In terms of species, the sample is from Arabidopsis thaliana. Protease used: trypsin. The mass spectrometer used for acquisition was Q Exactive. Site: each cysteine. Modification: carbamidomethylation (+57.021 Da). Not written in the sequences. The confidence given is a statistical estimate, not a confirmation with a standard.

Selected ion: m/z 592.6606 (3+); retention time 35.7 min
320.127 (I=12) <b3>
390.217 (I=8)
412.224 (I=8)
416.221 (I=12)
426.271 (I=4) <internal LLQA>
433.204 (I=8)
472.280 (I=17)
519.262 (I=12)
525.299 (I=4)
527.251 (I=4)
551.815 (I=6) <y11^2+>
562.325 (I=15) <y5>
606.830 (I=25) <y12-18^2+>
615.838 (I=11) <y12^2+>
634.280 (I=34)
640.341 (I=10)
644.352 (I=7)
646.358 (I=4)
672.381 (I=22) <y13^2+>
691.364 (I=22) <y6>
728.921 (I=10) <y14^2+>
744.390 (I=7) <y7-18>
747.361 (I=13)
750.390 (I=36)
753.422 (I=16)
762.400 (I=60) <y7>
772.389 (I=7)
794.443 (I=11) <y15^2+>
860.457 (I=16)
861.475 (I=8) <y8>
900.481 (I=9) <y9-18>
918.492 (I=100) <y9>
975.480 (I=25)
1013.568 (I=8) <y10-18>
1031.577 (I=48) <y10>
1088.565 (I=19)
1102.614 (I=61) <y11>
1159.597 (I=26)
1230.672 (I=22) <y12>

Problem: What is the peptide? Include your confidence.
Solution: TSMLLQALGVAESEKAK
How sure: 99%